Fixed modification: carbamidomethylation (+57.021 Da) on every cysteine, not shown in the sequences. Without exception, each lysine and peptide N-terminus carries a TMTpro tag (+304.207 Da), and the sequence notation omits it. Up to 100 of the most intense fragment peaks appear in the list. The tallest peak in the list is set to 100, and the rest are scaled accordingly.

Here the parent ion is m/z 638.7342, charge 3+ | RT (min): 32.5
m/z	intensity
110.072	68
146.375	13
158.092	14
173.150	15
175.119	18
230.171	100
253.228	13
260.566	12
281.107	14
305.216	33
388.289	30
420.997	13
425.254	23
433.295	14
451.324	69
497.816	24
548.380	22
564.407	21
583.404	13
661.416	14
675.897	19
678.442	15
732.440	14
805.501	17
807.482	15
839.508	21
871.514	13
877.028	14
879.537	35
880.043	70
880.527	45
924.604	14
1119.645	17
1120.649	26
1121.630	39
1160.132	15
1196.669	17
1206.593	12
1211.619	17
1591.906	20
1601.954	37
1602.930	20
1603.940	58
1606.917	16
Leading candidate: KQELENLK (confident, 99%)
Modified residues: only the fixed ones
Molecular formula: C67[13C]21H151N15[15N]6O24
Calculated monoisotopic mass: 1913.1767 Da
Precursor error: +2.1 ppm
Measured neutral mass: 1913.181 Da
Peaks accounted for: {"451.324": "y1", "564.407": "y2", "678.442": "y3", "807.482": "y4", "433.295": "b2^2", "497.816": "b3^2", "675.897": "b6^2", "732.440": "b7^2", "661.416": "y3-NH3", "305.216": "cleaved tag"}

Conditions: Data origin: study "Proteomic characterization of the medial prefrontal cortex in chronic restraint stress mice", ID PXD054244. The sample derives from Mus musculus. Conditions of this sample: material: medial prefrontal cortex. The proteins underwent trypsin digestion. Instrument of acquisition: Orbitrap Fusion Lumos.